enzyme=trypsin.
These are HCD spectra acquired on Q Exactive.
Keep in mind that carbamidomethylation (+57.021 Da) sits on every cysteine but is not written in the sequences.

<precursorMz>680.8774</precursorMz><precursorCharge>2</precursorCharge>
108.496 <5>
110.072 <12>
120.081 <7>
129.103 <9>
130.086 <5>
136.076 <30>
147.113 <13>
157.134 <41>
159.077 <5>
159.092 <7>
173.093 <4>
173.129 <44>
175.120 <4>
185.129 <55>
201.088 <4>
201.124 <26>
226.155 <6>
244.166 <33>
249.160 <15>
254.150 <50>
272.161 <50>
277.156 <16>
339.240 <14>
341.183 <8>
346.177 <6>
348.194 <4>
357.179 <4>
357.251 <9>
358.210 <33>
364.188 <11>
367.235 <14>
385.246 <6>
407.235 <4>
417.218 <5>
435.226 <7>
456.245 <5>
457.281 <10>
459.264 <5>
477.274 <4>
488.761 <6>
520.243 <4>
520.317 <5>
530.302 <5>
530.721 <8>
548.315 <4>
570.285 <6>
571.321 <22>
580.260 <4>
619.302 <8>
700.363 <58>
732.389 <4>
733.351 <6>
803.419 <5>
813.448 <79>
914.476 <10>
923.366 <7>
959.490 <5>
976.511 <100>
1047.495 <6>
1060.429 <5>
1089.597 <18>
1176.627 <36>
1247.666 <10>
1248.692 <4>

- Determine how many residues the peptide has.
  12 residues long.

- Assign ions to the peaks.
  y1 +K (147.113), y2 +P (244.166), y3 +N (358.210), y4 +V (457.281), y5 +N (571.321), y6 +E (700.363), y7 +L (813.448), y8 +Y (976.511), y8++ (488.761), y9 +L (1089.597), y10 +S (1176.627), y11 +A (1247.666), b2 +LA (185.129), b3 +S (272.161), b4 +L (385.246), b5 +Y (548.315), y1-H2O (129.103), y1-NH3 (130.086), y2-H2O (226.155), y3-NH3 (341.183), y8-NH3 (959.490), b3-H2O (254.150), b4-H2O (367.235), b5-H2O (530.302), a2 (157.134), a4 (357.251), a5 (520.317), internal AS (159.077), internal SL-CO (173.129), internal SL (201.124), internal LY-CO (249.160), internal LY (277.156), internal SLY-H2O (346.177), internal LEN (357.179), internal SLY (364.188), internal ASLY (435.226), internal LENV (456.245), internal SLYL (477.274), internal YLEN (520.243), Imm-Y (136.076)

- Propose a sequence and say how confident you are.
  {"LASLYLENVNPK": "99%"}

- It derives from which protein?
  WD repeat-containing protein 81 (WDR81, A0A8V1ANI3, Gallus gallus), residues 1513 to 1524.

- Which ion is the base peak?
  m/z 976.511, ion y8, the last 8 residues (YLENVNPK), charge 1+.